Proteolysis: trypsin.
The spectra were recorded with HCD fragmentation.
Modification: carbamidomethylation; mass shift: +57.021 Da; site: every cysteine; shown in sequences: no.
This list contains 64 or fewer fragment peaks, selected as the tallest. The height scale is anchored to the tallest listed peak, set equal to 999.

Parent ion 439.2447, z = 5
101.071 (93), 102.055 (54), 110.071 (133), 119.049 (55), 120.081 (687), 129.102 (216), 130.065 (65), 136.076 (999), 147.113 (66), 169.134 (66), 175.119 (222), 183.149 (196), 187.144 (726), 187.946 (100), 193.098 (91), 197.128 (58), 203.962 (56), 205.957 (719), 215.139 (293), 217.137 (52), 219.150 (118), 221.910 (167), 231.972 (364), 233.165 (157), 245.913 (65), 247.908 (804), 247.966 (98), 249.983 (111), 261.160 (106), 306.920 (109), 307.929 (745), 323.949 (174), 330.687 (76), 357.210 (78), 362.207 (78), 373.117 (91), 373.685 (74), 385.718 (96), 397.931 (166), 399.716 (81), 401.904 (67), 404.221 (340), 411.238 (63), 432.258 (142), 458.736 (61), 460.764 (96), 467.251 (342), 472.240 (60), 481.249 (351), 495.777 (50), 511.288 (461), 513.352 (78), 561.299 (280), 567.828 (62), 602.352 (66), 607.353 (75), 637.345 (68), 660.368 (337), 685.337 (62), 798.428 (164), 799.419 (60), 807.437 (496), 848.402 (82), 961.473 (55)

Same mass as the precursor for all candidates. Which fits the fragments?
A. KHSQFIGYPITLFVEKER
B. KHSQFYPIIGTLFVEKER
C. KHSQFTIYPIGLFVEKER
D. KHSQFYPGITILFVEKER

It's A: KHSQFIGYPITLFVEKER. Matches (b and y ions) = 14 for A, 10 for B, 9 for C and 10 for D.

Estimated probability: 99%
Peak labels: Imm-Q = 101.071, Imm-E = 102.055, Imm-H = 110.071, Imm-F = 120.081, Imm-Y = 136.076, y1 = 175.119, IT-CO internal = 187.144, IT-H2O internal = 197.128, IT internal = 215.139, FI-CO internal = 233.165, FI internal = 261.160, y5(2+) = 330.687, TLF internal = 362.207, b7(2+) = 399.716, y6(2+) = 404.221, y10(3+) = 411.238, y3 = 432.258, y7(2+) = 460.764, b8-H2O(2+) = 472.240, b4 = 481.249, y8(2+) = 511.288, y4 = 561.299, y9(2+) = 567.828, y10-H2O(2+) = 607.353, y5 = 660.368, b7 = 798.428, y6 = 807.437